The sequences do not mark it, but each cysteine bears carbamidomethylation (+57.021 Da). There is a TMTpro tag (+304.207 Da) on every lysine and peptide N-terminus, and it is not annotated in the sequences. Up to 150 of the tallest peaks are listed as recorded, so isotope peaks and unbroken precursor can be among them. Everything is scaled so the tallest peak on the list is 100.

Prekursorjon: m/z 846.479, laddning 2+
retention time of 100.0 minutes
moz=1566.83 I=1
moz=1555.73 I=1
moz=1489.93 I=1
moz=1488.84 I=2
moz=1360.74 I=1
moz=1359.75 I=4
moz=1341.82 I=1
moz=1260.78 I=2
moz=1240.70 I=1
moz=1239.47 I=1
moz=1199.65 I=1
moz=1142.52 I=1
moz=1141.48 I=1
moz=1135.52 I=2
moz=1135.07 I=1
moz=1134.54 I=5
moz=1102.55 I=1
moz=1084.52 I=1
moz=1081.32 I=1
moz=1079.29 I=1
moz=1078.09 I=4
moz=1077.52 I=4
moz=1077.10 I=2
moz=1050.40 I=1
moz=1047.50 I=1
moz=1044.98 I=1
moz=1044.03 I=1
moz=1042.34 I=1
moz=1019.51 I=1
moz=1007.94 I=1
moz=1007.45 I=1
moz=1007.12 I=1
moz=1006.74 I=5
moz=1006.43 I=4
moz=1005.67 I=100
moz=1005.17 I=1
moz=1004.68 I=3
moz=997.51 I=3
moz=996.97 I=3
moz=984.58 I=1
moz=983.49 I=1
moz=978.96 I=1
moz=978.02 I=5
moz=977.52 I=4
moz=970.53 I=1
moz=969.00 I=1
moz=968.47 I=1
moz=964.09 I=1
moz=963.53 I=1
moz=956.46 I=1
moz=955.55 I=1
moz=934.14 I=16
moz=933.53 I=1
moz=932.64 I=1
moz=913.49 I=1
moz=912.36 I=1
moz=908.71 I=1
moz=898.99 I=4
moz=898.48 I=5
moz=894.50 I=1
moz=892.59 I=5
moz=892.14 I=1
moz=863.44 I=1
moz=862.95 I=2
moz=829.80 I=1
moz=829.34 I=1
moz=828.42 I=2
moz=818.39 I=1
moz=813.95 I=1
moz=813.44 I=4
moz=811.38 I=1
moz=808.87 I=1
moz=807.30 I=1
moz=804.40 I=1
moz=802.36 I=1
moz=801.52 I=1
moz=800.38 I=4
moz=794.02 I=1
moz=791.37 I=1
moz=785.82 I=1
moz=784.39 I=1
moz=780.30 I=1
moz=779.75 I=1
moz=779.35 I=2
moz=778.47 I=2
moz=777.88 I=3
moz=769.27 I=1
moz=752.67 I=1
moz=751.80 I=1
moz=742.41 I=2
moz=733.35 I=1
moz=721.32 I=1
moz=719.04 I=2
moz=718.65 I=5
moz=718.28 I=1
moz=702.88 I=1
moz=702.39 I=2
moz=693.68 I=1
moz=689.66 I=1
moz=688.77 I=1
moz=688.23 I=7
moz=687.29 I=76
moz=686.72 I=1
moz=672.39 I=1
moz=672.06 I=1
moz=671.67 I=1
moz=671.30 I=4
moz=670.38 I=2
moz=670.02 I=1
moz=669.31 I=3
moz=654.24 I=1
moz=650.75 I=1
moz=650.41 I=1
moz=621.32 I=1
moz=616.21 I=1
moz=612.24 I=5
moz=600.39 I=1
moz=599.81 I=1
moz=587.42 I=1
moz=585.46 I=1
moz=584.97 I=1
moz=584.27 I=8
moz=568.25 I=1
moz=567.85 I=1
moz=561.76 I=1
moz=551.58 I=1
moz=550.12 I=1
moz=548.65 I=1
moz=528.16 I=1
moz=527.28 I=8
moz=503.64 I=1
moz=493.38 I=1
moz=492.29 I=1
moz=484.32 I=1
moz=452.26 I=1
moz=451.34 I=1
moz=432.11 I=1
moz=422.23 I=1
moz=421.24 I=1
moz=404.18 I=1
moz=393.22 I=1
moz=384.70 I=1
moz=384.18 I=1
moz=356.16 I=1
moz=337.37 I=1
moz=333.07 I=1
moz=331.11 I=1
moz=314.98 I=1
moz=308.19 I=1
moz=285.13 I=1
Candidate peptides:
  FVVELIPGTVEQG 0.99
Calculated monoisotopic mass: 1690.9466 Da | Matched intensity: 53% | Source protein: Lipoprotein (KY5_1924c, A0A291Q5Q7) | Location: 208-220 | Peptide ends: one end was not made by the enzyme | Residues whose order the peaks leave open: F1-L5, P7-V10, E11-G13
Annotation: 687.29 [y7], 800.38 [y8], 892.59 [b5], 1005.67 [b6], 1359.75 [b10], 669.31 [y7-H2O], 977.52 [a6], 688.23 [y7 iso1], 801.52 [y8 iso1], 1360.74 [b10 iso1]

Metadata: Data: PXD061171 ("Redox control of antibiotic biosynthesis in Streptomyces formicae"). Sample origin: Streptomyces formicae. Sample details: material: whole-cell biomass; medium: SFM agar; time: 5 days growth. The proteins underwent trypsin digestion. Spectra were recorded on Orbitrap Eclipse using CID fragmentation. Fragment tolerance: 0.5 m/z.